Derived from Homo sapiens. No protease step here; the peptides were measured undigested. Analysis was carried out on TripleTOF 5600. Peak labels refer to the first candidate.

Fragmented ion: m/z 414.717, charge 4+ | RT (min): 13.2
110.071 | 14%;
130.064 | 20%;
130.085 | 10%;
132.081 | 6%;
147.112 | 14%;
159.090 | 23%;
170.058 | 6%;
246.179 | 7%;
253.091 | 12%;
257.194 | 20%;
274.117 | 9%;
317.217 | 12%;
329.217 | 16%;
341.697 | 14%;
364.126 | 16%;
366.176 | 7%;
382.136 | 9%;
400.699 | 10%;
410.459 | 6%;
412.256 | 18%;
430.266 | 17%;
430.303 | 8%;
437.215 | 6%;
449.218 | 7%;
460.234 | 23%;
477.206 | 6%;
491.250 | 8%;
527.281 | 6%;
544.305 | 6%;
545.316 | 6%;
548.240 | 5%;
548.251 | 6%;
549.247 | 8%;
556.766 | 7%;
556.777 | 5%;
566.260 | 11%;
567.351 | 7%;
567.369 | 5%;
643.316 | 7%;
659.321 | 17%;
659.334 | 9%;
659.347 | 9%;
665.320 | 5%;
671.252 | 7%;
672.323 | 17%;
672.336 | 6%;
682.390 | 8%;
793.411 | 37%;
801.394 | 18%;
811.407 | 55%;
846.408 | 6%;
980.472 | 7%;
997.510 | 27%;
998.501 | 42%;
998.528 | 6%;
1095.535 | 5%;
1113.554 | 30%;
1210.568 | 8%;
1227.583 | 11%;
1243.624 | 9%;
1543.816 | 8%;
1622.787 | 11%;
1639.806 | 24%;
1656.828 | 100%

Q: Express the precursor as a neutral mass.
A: The expression (m/z − 1.00728) × 4 evaluates to 1654.839 Da.

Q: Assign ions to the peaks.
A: 147.11 y1 +K, 246.18 y2 +V, 317.22 y3 +A, 430.30 y4 +L, 567.37 y5 +H, 682.39 y6 +D, 341.70 y6^2, 997.51 y8 +WE, 556.78 y9^2 +D, 329.22 b3 +KSL, 430.27 b4 +T, 544.31 b5 +N, 659.33 b6 +D, 130.09 y1-17, 793.41 y7-18, 980.47 y8-17, 548.25 y9-17^2, 412.26 b4-18, 527.28 b5-17, 410.46 precursor-17^4, 364.13 internal EDH-18, 366.18 internal DHL, 382.14 internal EDH, 437.22 internal DHLA, 110.07 imm. H, 159.09 imm. W, 998.53 y8 isotope

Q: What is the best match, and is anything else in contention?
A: {"KSLTNDWEDHLAVK": "99%"}

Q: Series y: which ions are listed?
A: y1, y2, y3, y4, y5, y6, y8 and y9.

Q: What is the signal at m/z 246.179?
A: mz=246.179; ion=y2; description=the last 2 residues (VK), charge 1+

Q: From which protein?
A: Heat shock protein HSP 90-alpha (HSP90AA1, P07900), residues 314 to 327; the same sequence is also encoded elsewhere (other genes: 1).

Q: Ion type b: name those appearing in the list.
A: b3, b4, b5 and b6.